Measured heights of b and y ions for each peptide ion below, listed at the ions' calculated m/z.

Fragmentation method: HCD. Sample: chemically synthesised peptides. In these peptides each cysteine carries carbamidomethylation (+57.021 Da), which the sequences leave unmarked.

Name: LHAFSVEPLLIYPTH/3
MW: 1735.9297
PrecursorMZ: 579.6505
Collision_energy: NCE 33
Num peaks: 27
156.077 425 y1
251.150 167 b2
257.124 126 y2
259.124 9 y4++
315.666 8 y5++
322.187 169 b3
328.182 12 b6++
354.177 999 y3
372.208 9 y6++
392.703 47 b7++
441.229 116 b8++
469.256 76 b4
477.276 90 y8++
497.771 17 b9++
517.241 478 y4
554.313 11 b10++
556.288 98 b5
630.325 190 y5
655.356 169 b6
743.409 186 y6
784.399 451 b7
856.493 40 y7
881.452 20 b8
953.545 43 y8
994.536 115 b9
1107.620 33 b10
1220.704 4 b11

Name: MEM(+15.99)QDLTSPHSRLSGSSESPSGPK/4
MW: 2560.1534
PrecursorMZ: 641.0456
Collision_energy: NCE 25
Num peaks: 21
147.113 46 y1
243.140 36 y5++
261.090 349 b2
408.126 120 b3
537.269 252 y16+++
566.280 212 y17+++
572.304 102 y6
599.962 101 y18+++
637.657 264 y19+++
651.211 90 b5
675.999 206 y20+++
688.344 60 y14++
718.686 346 y21+++
756.874 62 y15++
767.697 999 y22+++
805.400 478 y16++
810.712 453 y23+++
848.916 131 y17++
899.440 142 y18++
1013.495 89 y20++
1077.525 53 y21++

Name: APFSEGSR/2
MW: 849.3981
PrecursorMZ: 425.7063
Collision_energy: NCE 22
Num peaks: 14
169.097 155 b2
175.119 5 y1
262.151 5 y2
316.166 59 b3
319.172 55 y3
341.661 108 y6++
390.188 999 y7++
403.198 18 b4
448.215 74 y4
532.240 16 b5
535.247 286 y5
589.262 2 b6
682.315 454 y6
779.368 43 y7

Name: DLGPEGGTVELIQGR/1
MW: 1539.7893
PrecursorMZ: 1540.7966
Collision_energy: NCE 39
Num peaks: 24
175.119 789 y1
229.118 412 b2
232.140 331 y2
286.140 181 b3
360.199 361 y3
383.193 103 b4
473.283 330 y4
512.235 119 b5
569.257 114 b6
586.367 999 y5
626.278 147 b7
715.410 157 y6
727.326 323 b8
814.478 181 y7
826.394 82 b9
915.526 97 y8
955.437 113 b10
972.547 125 y9
1029.569 731 y10
1068.521 39 b11
1158.611 27 y11
1255.664 138 y12
1312.686 155 y13
1425.770 891 y14